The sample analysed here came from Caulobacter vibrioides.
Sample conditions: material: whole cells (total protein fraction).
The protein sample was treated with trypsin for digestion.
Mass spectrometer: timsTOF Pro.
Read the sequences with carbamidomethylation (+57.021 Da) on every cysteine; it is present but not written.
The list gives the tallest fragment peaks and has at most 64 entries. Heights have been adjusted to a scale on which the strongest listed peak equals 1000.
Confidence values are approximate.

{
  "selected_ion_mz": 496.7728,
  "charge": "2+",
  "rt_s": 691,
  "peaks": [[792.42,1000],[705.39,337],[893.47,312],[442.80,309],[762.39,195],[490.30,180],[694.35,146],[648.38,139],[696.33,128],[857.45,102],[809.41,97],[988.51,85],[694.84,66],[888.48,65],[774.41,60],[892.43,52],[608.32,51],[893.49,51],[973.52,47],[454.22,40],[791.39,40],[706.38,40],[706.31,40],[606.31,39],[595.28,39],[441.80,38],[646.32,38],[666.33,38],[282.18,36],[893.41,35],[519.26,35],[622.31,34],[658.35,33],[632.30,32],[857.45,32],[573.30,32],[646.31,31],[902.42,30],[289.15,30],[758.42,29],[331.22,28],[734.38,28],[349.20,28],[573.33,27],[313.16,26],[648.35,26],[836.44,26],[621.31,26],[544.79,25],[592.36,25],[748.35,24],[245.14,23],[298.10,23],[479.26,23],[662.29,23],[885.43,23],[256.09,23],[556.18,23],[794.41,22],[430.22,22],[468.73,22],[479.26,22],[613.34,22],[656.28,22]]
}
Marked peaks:
ion	m/z
y4	490.30
y6 +GT	648.38
y7 +G	705.39
y8 +S	792.42
y9 +T	893.47
y5-18	573.33
y8-18	774.41
Best candidate: VTSGGTPFVK (very strong)
Monoisotopic mass: 991.5338 Da
Error: -2.8 ppm
Intensity explained: 43%
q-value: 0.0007
Neutral mass: 991.531 Da
Stretches of unproven order: G5-T6, P7-K10